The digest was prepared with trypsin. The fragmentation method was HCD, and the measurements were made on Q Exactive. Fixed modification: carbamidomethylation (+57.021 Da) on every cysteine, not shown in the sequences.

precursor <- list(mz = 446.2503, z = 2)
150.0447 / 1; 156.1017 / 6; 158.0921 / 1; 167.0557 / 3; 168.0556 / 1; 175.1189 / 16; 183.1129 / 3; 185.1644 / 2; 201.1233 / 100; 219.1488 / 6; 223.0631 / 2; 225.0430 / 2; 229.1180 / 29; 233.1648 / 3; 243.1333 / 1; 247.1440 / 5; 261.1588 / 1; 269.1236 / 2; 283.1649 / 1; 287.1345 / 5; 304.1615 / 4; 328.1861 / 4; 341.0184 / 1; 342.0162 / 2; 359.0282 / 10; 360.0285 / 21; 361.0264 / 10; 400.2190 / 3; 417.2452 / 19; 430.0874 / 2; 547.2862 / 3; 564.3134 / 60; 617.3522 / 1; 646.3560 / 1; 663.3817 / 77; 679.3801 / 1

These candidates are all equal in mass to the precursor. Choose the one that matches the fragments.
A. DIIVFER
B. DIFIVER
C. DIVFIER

DIVFIER (C).

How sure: 99%
Peak labels:
mz,ion
175.1189,y1
304.1615,y2
417.2452,y3
564.3134,y4
663.3817,y5
229.1180,b2
328.1861,b3
158.0921,y1-NH3
287.1345,y2-NH3
400.2190,y3-NH3
547.2862,y4-NH3
646.3560,y5-NH3
201.1233,a2
219.1488,int VF-CO
233.1648,int FI-CO
243.1333,int IE
247.1440,int VF
261.1588,int FI